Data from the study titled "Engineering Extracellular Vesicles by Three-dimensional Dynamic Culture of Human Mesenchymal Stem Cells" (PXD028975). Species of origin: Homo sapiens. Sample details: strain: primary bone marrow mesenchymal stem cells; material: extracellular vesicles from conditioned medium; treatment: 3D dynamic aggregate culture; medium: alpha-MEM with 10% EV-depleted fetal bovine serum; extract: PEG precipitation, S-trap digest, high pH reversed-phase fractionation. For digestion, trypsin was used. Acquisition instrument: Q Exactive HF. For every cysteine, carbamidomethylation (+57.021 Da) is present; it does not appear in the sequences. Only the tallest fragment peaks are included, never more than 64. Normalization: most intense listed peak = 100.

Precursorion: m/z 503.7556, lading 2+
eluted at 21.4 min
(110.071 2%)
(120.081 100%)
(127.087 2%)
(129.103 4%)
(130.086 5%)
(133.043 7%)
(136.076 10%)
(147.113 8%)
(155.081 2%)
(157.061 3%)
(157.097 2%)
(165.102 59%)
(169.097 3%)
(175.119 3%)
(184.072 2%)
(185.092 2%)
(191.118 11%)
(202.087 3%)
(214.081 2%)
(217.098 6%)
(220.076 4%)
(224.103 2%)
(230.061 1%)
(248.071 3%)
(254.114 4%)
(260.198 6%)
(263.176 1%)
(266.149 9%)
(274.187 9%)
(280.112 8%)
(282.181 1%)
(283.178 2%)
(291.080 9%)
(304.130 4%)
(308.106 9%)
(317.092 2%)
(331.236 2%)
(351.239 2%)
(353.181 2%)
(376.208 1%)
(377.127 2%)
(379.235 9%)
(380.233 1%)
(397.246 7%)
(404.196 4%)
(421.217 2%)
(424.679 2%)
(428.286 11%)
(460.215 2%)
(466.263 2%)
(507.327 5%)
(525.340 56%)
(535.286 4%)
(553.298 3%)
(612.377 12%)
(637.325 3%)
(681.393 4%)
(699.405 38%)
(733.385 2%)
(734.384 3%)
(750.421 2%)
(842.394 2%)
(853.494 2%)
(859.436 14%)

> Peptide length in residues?
8 amino acid residues.

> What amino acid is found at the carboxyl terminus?
Lysine, K.

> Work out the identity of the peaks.
y1 at 147.113, y2 at 260.198, y6 at 699.405, y7 at 859.436, b2 at 308.106, y1-H2O at 129.103, y1-NH3 at 130.086, y6-H2O at 681.393, y7-H2O^2 at 421.217, b7-H2O at 842.394, a2 at 280.112, immonium F at 120.081, immonium C(cam) at 133.043

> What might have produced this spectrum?
FCNPEVLK (good)

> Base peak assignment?
m/z 120.081 is assigned as immonium F, that is, the immonium ion of phenylalanine.

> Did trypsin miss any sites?
Count: 0.

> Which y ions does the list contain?
y1, y2, y6 and y7.

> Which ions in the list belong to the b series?
b2.